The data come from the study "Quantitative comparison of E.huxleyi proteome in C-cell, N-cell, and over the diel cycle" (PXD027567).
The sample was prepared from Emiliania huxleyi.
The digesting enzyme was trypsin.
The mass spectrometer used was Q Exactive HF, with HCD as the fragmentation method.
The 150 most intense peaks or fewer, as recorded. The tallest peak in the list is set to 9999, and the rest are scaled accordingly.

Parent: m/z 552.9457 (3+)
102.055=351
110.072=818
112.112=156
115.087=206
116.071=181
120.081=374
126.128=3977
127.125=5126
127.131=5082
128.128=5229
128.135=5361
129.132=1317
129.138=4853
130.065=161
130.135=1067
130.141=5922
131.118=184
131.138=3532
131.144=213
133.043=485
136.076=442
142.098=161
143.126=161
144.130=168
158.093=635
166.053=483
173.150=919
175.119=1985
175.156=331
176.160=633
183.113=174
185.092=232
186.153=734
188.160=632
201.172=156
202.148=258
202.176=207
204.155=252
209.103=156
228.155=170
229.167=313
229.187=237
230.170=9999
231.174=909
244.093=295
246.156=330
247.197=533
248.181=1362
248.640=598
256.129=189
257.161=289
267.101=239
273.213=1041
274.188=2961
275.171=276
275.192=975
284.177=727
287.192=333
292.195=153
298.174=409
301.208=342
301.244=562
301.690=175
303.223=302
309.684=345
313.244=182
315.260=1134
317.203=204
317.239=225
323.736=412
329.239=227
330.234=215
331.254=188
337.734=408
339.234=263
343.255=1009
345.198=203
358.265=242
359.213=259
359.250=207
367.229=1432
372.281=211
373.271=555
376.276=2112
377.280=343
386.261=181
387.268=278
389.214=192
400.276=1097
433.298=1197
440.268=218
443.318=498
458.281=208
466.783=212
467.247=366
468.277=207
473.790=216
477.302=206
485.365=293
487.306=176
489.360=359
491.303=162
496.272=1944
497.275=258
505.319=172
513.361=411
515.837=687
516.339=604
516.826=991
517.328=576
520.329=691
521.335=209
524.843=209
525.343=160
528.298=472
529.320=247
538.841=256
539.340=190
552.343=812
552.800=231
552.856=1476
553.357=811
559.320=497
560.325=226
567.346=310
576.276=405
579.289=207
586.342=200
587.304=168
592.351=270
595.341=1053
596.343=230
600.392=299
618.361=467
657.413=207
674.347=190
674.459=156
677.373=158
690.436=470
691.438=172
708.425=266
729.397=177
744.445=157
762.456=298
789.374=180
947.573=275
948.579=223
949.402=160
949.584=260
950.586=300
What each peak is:
imm(E) 102.055
imm(H) 110.072
reporter 126.128
reporter 127.125
reporter 127.131
reporter 128.128
reporter 128.135
reporter 129.132
reporter 129.138
reporter 130.135
reporter 130.141
reporter 131.138
reporter 131.144
imm(C(cam)) 133.043
y1-17 158.093
y1 175.119
cleaved tag 230.170
cleaved tag 13C 231.174
b2(2+) 248.640
y2-17 257.161
y2 274.188
y2 13C 275.192
b3(2+) 298.174
a1 339.234
b1 367.229
y3 389.214
a2 468.277
b2 496.272
b2 13C 497.275
y5 559.320
y5 13C 560.325
a3 567.346
b3 595.341
b3 13C 596.343
y6 674.347
b4 708.425
y7 789.374
y8 949.402
Peptide: (tmt)-HEVLC(cam)DDGIDVR
Conf.: 0.99
Chemical formula: C66[13C]4H114N19[15N]O24S
Monoisotopic mass: 1655.8140 Da
Stretches of unproven order: G8-I9